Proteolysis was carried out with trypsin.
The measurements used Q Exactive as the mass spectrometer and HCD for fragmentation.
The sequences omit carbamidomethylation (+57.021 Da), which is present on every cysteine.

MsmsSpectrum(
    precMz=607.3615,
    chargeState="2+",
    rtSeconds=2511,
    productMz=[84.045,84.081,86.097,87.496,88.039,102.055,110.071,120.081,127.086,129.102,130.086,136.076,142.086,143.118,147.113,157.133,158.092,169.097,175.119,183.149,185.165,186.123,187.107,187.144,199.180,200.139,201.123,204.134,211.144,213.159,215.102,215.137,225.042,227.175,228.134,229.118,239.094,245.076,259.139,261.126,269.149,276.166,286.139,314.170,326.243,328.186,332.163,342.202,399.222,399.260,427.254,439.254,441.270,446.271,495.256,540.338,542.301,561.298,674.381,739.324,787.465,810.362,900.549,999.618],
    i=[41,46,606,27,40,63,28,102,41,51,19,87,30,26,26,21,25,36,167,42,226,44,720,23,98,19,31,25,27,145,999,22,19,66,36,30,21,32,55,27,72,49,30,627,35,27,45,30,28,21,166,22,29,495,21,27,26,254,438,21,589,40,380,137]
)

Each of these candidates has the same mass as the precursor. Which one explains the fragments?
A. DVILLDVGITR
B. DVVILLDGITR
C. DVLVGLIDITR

B = DVVILLDGITR.

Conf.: near certain
Peaks accounted for:
m/z 86.097: L/I immonium
m/z 88.039: a1
m/z 158.092: y1-NH3
m/z 175.119: y1
m/z 185.165: internal VI-CO
m/z 187.107: a2
m/z 187.144: internal IT-CO
m/z 199.180: internal IL-CO
m/z 201.123: internal LD-CO
m/z 213.159: internal VI
m/z 215.102: b2
m/z 215.137: internal IT
m/z 227.175: internal IL
m/z 229.118: internal LD
m/z 259.139: y2-NH3
m/z 276.166: y2
m/z 286.139: internal LDG
m/z 314.170: b3
m/z 326.243: internal VIL
m/z 342.202: internal LLD
m/z 399.222: internal LLDG
m/z 399.260: a4
m/z 427.254: b4
m/z 446.271: y4
m/z 540.338: b5
m/z 561.298: y5
m/z 674.381: y6
m/z 787.465: y7
m/z 900.549: y8
m/z 999.618: y9